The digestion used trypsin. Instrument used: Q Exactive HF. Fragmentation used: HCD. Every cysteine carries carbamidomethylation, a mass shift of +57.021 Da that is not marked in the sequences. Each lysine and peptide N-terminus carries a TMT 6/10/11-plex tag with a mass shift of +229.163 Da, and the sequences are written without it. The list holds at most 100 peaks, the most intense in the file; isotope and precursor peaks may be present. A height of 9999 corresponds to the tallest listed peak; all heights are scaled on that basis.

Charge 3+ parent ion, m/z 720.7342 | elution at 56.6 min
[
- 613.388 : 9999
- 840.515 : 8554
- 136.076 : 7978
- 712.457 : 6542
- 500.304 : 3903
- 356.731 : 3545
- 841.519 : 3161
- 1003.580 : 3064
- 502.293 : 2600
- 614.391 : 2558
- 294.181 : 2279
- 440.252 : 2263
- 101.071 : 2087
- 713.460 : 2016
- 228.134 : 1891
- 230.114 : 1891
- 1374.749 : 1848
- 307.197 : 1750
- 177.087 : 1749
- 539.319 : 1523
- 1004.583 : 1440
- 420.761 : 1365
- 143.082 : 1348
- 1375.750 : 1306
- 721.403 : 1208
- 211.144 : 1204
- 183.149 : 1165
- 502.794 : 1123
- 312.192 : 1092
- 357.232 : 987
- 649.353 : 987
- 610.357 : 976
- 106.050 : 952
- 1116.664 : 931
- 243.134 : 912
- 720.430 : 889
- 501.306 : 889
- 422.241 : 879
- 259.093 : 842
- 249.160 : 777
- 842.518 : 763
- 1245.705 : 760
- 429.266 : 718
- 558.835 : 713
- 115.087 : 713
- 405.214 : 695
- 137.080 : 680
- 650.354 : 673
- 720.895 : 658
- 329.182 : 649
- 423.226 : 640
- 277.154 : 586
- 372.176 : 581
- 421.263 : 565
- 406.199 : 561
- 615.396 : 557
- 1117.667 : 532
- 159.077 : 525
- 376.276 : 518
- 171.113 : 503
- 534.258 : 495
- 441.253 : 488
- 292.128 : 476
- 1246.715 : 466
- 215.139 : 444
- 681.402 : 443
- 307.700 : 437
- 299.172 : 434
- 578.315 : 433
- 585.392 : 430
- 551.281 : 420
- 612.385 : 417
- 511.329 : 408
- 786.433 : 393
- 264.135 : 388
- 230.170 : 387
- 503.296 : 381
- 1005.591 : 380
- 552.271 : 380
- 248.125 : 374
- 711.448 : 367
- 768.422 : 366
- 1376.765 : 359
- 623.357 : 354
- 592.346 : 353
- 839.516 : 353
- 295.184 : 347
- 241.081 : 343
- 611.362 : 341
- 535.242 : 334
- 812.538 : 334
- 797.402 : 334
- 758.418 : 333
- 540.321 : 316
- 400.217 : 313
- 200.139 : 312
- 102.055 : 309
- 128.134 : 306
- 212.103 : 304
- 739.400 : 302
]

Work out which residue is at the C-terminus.
S, serine.

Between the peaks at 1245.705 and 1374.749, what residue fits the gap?
Difference 129.044, in line with glutamate (E) (residue mass 129.043).

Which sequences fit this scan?
- AQALVQYLEEPLTQVAAS	99%

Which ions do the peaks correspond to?
* 106.05 = y1
* 177.09 = y2
* 248.13 = y3
* 786.43 = y8
* 429.27 = b2
* 500.30 = b3
* 613.39 = b4
* 712.46 = b5
* 840.52 = b6
* 1003.58 = b7
* 1116.66 = b8
* 1245.71 = b9
* 1374.75 = b10
* 159.08 = y2-H2O
* 230.11 = y3-H2O
* 329.18 = y4-H2O
* 768.42 = y8-H2O
* 585.39 = a4
* 115.09 = int(AA-CO)
* 143.08 = int(AA)
* 171.11 = int(VA)
* 183.15 = int(PL-CO)
* 200.14 = int(VQ-CO)
* 211.14 = int(PL)
* 215.14 = int(LT)
* 228.13 = int(VQ)
* 241.08 = int(EE-H2O)
* 243.13 = int(LE)
* 249.16 = int(YL-CO)
* 259.09 = int(EE)
* 264.14 = int(QY-CO)
* 277.15 = int(YL)
* 292.13 = int(QY)
* 294.18 = int(PLT-H2O)
* 299.17 = int(QVA)
* 312.19 = int(PLT)
* 372.18 = int(LEE)
* 400.22 = int(TQVA)
* 405.21 = int(QYL)
* 406.20 = int(YLE)
* 440.25 = int(PLTQ)
* 534.26 = int(QYLE)
* 535.24 = int(YLEE)
* 539.32 = int(PLTQV)
* 610.36 = int(PLTQVA)
* 101.07 = imm. Q
* 102.06 = imm. E
* 136.08 = imm. Y
* 230.17 = tag ion
* 128.13 = reporter
* 137.08 = imm. Y isotope
* 295.18 = int(PLT-H2O) isotope
* 441.25 = int(PLTQ) isotope
* 501.31 = b3 isotope
* 540.32 = int(PLTQV) isotope
* 611.36 = int(PLTQVA) isotope
* 614.39 = b4 isotope
* 615.40 = b4 2nd isotope
* 713.46 = b5 isotope
* 841.52 = b6 isotope
* 842.52 = b6 2nd isotope
* 1004.58 = b7 isotope
* 1005.59 = b7 2nd isotope
* 1117.67 = b8 isotope
* 1246.72 = b9 isotope
* 1375.75 = b10 isotope
* 1376.77 = b10 2nd isotope

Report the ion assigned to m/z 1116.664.
Assignment for m/z 1116.664: b8, i.e. the first 8 residues (AQALVQYL), charge 1+.

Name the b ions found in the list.
b2, b3, b4, b5, b6, b7, b8, b9 and b10.

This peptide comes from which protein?
Late endosomal/lysosomal adaptor, MAPK and MTOR activator 2 (Lamtor2, A0A1B0GWT7), residues 236 to 253.

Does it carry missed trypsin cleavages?
No missed cleavages.